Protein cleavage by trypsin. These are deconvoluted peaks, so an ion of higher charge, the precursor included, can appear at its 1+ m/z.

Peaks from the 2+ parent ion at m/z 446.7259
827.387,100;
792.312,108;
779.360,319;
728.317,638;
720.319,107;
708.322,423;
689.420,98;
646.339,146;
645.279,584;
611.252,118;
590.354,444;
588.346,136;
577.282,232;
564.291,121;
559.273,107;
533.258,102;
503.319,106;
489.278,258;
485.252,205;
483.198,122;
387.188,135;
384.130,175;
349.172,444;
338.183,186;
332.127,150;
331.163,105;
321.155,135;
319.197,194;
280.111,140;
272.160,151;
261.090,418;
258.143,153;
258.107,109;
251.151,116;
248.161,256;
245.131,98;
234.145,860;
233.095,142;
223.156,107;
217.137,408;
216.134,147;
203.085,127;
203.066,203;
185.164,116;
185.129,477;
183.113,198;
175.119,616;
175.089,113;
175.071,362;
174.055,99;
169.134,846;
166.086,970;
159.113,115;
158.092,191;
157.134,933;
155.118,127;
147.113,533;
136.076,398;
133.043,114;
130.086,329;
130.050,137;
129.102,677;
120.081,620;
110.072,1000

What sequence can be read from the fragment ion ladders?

The 2+ precursor at m/z 446.7259 corresponds to a neutral mass of 891.437 Da.

The y series goes from the C-terminus, and its starting value is water plus a proton (19.018):
y1 147.113: +128.095 = K
y2 234.145: +87.032 = S
y3 349.172: +115.027 = D
y5 577.282: +228.110 = a gap that fits D + L/I, or E + V, or M + P (order open)
y6 708.322: +131.040 = M
y7 779.360: +71.038 = A
Step from the final y ion to the whole peptide (MH+): 113.08 = L/I

Sequence with mass gaps: LAM[228.110 Da]DSK. L = Leu or Ile.

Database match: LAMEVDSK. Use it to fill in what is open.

EV weighs 228.111, for the gap of 228.110.
Whole peptide: calculated 891.437 Da, measured 891.437.

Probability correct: 0.99
Annotated peaks: {"y(1)-H2O+": 129.10, "y(1)-NH3+": 130.09, "y(1)+": 147.11, "a(2)+": 157.13, "b(2)+": 185.13, "y(2)-H2O+": 216.13, "y(2)+": 234.15, "y(3)-H2O+": 331.16, "AME internal": 332.13, "y(3)+": 349.17, "y(5)-H2O+": 559.27, "y(5)+": 577.28, "y(6)+": 708.32, "y(7)+": 779.36}